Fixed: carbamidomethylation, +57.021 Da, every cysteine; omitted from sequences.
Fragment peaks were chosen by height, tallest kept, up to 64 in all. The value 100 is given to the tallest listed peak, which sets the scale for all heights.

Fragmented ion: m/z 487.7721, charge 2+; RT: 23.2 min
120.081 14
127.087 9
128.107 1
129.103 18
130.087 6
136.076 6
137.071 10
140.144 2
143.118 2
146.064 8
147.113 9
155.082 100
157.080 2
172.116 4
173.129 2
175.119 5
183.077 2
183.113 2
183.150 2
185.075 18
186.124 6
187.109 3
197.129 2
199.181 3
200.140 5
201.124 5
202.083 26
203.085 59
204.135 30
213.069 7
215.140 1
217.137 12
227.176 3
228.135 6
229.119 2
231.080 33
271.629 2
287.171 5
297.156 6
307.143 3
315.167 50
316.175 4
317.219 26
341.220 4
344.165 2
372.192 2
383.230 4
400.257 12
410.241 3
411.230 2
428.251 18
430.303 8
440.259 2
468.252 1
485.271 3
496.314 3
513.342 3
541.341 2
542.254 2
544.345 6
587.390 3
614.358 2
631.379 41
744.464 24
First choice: (+42.01)-GMISNLLGK
ID confidence: strong, 85%
Modified residues: acetylation on the N-terminus; Chemical formula: C42H75N11O13S; Theoretical neutral mass: 973.5267 Da; Precursor error: +3.1 ppm; Share of listed intensity explained: 54%; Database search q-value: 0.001; Organism: Homo sapiens; Observed mass: 973.530 Da; Order taken from the database: G1-M2
Identified fragments: 129.103 (y1-H2O), 130.087 (y1-NH3), 147.113 (y1), 186.124 (y2-H2O), 187.109 (y2-NH3), 203.085 (a2), 204.135 (y2), 213.069 (b2-H2O), 231.080 (b2), 297.156 (int ISN-H2O), 315.167 (int ISN), 317.219 (y3), 341.220 (int NLL), 344.165 (b3), 428.251 (int ISNL), 430.303 (y4), 544.345 (y5), 614.358 (y6-NH3), 631.379 (y6), 744.464 (y7)

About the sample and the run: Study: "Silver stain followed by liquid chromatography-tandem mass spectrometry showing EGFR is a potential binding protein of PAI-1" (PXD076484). Taxon: Homo sapiens. Sample conditions: strain: Panc-1; material: pancreatic ductal adenocarcinoma cells; treatment: pull-down with bait Flag-PAI-1; extract: anti-Flag immunoprecipitate. Digestion enzyme: trypsin. Spectra from Q Exactive Plus, fragmentation method HCD.